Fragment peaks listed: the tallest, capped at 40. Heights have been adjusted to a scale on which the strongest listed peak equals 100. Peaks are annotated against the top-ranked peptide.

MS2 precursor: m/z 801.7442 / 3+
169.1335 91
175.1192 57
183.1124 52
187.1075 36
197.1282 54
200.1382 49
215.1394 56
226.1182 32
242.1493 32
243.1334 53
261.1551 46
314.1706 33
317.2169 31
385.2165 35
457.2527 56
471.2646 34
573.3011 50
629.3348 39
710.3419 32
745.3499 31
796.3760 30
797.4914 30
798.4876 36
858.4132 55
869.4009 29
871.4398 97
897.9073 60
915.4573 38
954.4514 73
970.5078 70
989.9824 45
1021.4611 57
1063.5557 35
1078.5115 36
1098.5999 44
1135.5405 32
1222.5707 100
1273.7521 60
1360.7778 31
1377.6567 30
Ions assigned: y1 (175.1192); y4 (471.2646); y6 (629.3348); y8 (871.4398); y9 (970.5078); y10 (1098.5999); a2 (200.1382)
Match: QVNQELFDM[Oxidation]ALKVNQASPAQR
P(correct): 0.90
Elemental formula: C102H167N31O34S
Calculated mass: 2402.2012 Da
Error: +4.0 ppm
Share of listed intensity explained: 21%
Bond coverage: 6 of 20
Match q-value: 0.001
From protein: Alpha-macroglobulin receptor-binding domain-containing protein (DPMN_187016, A0A9D4DN83)
Taxon: Dreissena polymorpha
Residues whose order the peaks leave open: Q1-L11, N14-Q15, A16-S17, P18-Q20

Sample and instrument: Species sampled: Dreissena polymorpha. Digestion enzyme: trypsin. MS used: Q Exactive.